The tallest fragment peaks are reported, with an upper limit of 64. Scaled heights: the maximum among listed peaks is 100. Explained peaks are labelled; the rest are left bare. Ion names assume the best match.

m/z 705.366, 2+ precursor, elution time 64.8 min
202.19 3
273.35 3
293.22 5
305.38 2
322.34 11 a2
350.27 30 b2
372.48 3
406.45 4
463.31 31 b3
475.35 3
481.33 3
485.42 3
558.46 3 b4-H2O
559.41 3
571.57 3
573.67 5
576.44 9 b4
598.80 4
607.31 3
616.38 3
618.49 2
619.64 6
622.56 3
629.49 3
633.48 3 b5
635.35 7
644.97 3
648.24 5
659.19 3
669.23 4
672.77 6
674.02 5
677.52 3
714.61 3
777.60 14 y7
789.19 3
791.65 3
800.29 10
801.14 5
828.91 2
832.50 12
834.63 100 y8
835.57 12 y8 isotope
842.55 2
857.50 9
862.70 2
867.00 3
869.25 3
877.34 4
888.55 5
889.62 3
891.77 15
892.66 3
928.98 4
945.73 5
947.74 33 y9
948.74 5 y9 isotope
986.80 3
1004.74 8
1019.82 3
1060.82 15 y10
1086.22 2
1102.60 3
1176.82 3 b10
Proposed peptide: YE[Carbamidomethyl]LIGPDAFISK
Match confidence: 0.25
Runners-up: [Carbamidomethyl]-YELIGPDAFISK (confidence 0.15)

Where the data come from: Sample origin: Drosophila melanogaster. The sample: strain: S2; material: cells, immunoprecipitated gel band. Digestion of the proteins employed trypsin. For these measurements the instrument was LTQ Orbitrap Elite and fragmentation was done by CID. Fragments were measured at unit resolution, so match them within 0.5 m/z.